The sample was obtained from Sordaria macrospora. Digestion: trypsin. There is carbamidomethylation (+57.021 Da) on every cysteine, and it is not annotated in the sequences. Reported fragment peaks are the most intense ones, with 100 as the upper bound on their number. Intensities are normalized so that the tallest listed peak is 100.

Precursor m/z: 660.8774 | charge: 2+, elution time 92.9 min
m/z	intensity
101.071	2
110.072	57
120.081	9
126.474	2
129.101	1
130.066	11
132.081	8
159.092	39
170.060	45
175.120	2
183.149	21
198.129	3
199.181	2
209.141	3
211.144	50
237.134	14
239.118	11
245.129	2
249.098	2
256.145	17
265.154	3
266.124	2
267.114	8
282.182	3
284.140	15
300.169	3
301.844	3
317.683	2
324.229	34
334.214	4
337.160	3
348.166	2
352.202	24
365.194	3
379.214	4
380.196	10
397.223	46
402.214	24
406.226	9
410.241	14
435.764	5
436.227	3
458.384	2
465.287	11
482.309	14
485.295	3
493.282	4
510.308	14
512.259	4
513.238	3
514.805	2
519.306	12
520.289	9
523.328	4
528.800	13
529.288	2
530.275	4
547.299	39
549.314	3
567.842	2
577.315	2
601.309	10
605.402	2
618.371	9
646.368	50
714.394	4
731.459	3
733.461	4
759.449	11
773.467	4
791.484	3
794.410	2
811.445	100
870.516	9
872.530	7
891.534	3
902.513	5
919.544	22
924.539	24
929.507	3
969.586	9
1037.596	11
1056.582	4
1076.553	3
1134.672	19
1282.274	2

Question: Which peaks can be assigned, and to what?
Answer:
265.154,y_2
402.214,y_3
530.275,y_4
601.309,y_5
714.394,y_6
811.445,y_7
406.226,y_7^2+
924.539,y_8
1037.596,y_9
519.306,y_9^2+
1134.672,y_10
567.842,y_10^2+
284.140,b_2
397.223,b_3
510.308,b_4
791.484,b_7
919.544,b_8
1056.582,b_9
528.800,b_9^2+
512.259,y_4-H2O
513.238,y_4-NH3
794.410,y_7-NH3
266.124,b_2-H2O
379.214,b_3-H2O
773.467,b_7-H2O
902.513,b_8-NH3
520.289,b_9-NH3^2+
256.145,a_2
482.309,a_4
183.149,internal-PL-CO
209.141,internal-HV-CO
211.144,internal-PL
237.134,internal-HV
282.182,internal-PLA
324.229,internal-PLL
337.160,internal-AQH
365.194,internal-QHV
410.241,internal-PLAQ
436.227,internal-AQHV
547.299,internal-PLAQH
605.402,internal-PLLPLA
646.368,internal-PLAQHV
101.071,immonium Q
110.072,immonium H
120.081,immonium F
159.092,immonium W

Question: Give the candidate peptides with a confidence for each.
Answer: {"WPLLPLAQHVF": 0.99}

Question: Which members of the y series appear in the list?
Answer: y2, y3, y4, y5, y6, y7, y8, y9 and y10.

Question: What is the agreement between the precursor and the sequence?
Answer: A theoretical m/z of 660.8768 puts the error at +0.9 ppm.